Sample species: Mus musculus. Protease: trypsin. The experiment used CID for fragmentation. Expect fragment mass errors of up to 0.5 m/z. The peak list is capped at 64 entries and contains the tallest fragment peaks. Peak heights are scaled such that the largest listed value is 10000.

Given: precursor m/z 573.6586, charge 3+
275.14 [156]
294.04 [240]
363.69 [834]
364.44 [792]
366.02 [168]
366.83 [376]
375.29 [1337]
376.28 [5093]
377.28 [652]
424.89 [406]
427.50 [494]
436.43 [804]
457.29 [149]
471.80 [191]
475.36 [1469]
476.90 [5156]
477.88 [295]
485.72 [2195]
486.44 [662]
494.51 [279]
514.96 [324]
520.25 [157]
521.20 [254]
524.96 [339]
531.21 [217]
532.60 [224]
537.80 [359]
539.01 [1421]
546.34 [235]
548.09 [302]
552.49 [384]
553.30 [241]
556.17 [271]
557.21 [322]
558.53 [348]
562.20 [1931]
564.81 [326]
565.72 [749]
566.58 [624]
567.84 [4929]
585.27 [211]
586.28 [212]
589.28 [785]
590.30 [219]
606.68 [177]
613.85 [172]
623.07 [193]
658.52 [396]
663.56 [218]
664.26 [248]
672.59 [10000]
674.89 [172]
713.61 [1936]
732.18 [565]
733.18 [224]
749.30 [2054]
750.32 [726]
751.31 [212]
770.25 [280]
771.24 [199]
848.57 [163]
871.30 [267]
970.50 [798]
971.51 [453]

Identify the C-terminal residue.
Lysine, K.

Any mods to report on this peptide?
Yes, the peptide bears a TMT 6/10/11-plex tag on the N-terminus, carbamidomethylation on C8 and a TMT 6/10/11-plex tag on K11.

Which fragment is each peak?
y1 +K[TMT6plex] at 376.28; y3 +NV at 589.28; y4 +C[Carbamidomethyl] at 749.30; y4++ at 375.29; y5++ +V at 424.89; y7++ +QT at 539.01; b3 +[TMT6plex]-NLQ at 585.27; b5 +GQ at 770.25; b6 +T at 871.30; b6++ at 436.43; b7 +V at 970.50; b7++ at 485.72; b10++ +C[Carbamidomethyl]NV at 672.59; b7-H2O++ at 476.90; y2 or y6++ at 475.36; y1 M+1 at 377.28; y3 M+1 at 590.30; y4 M+1 at 750.32; b7 M+1 at 971.51

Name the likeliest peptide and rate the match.
[TMT6plex]-NLQGQTVC[Carbamidomethyl]NVK[TMT6plex] [99%]

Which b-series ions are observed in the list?
b3, b5, b6, b7 and b10.

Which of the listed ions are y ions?
y1, y3, y4, y5 and y7.